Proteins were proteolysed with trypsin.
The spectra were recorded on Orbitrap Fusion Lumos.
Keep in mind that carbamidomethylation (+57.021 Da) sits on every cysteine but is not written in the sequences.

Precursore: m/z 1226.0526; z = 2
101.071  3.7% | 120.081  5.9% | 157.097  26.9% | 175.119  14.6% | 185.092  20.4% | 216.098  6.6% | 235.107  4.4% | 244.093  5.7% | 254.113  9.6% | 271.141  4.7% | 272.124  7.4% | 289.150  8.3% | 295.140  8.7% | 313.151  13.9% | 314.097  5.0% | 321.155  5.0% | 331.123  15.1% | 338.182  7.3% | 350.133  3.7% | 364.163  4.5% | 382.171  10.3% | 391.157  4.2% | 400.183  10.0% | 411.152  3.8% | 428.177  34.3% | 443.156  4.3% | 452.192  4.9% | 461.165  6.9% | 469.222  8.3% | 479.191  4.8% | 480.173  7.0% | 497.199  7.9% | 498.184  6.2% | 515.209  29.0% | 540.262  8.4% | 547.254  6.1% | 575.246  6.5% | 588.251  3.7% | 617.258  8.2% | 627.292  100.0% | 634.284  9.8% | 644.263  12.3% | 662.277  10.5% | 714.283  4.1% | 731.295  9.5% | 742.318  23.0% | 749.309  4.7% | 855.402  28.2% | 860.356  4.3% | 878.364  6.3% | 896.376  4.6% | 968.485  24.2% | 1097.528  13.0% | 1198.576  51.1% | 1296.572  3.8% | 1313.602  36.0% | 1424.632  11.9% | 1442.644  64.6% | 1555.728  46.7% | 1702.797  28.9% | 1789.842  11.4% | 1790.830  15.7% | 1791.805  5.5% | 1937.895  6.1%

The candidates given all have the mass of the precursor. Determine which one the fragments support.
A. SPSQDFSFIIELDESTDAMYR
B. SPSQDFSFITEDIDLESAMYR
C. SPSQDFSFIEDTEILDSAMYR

(C)

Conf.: 99%
Interpreted peaks:
101.07  Imm-Q
120.08  Imm-F
157.10  a2
175.12  y1
185.09  b2
216.10  internal SQ
235.11  internal FS
244.09  internal QD
254.11  b3-H2O
272.12  b3
295.14  internal PSQ-H2O
313.15  internal PSQ
321.16  y2-NH3
331.12  internal SQD
338.18  y2
350.13  internal DFS
382.17  b4-H2O
391.16  internal QDF
400.18  b4
428.18  internal PSQD
452.19  y3-NH3
469.22  y3
497.20  b5-H2O
498.18  b5-NH3
515.21  b5
540.26  y4
575.25  internal PSQDF
627.29  y5
634.28  a6
644.26  b6-H2O
662.28  b6
731.30  b7-H2O
742.32  y6
749.31  b7
855.40  y7
878.36  b8-H2O
896.38  b8
968.49  y8
1097.53  y9
1198.58  y10
1296.57  y11-NH3
1313.60  y11
1424.63  y12-H2O
1442.64  y12
1555.73  y13
1702.80  y14
1789.84  y15